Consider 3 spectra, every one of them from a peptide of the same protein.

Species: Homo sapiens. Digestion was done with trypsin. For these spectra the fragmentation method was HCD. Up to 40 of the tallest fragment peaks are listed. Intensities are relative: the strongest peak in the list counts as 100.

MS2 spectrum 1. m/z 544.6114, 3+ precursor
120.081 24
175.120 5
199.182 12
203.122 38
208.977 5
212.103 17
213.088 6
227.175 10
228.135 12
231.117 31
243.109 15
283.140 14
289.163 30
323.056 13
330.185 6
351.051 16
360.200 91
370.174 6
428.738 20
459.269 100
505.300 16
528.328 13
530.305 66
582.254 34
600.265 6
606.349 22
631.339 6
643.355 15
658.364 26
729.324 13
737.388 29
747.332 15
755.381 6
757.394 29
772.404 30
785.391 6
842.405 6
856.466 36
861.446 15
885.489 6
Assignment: ETSPNAFLNQAVAGGR, probability 99%
Interpreted peaks: immonium F = 120.081, y1 = 175.120, int PN = 212.103, b2-H2O = 213.088, int LN = 228.135, int NQ = 243.109, int PNA = 283.140, y3 = 289.163, y4 = 360.200, int SPNA = 370.174, y5 = 459.269, y6 = 530.305, b6-H2O = 582.254, b6 = 600.265, y7 = 658.364, b7-H2O = 729.324, b7 = 747.332, y8-NH3 = 755.381, y8 = 772.404, b8-H2O = 842.405, y9 = 885.489

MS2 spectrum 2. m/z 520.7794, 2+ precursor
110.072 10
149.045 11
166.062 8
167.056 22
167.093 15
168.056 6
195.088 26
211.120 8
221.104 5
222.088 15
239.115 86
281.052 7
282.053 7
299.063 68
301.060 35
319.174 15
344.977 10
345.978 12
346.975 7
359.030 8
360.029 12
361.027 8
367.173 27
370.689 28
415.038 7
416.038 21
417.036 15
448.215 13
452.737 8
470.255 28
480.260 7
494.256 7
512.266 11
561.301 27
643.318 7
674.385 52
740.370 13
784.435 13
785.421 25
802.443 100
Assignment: THQLIESGR, probability 99%
Interpreted peaks: immonium H = 110.072, a2 = 211.120, b2-H2O = 221.104, b2 = 239.115, y3 = 319.174, b3 = 367.173, y4 = 448.215, y8²⁺ = 470.255, b4 = 480.260, prec-NH3²⁺ = 512.266, y5 = 561.301, y6 = 674.385, y7-H2O = 784.435, y7-NH3 = 785.421, y7 = 802.443

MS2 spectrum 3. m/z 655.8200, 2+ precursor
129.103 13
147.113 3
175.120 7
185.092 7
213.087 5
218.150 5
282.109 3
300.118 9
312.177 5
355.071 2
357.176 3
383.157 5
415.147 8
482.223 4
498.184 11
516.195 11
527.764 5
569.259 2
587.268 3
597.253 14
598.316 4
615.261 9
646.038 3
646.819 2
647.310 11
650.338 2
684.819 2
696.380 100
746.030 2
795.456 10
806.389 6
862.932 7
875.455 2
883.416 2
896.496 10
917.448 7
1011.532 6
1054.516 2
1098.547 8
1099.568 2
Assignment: DPSDTVPTSVHR, probability 99%
Interpreted peaks: y1 = 175.120, a2 = 185.092, b2 = 213.087, b3-H2O = 282.109, b3 = 300.118, y2 = 312.177, b4 = 415.147, b5-H2O = 498.184, b5 = 516.195, a6 = 587.268, b6-H2O = 597.253, y11²⁺ = 598.316, b6 = 615.261, prec-H2O²⁺ = 646.819, prec-NH3²⁺ = 647.310, y6 = 696.380, y7 = 795.456, y8 = 896.496, y9 = 1011.532, y10 = 1098.547

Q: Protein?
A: Phospholipase B1, membrane-associated (PLB1, Q6P1J6).

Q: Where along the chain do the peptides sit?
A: DPSDTVPTSVHR (374-385), ETSPNAFLNQAVAGGR (461-476), THQLIESGR (608-616).

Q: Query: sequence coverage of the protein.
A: Of the 1458 residues in the protein, the peptides cover 37, or 3%.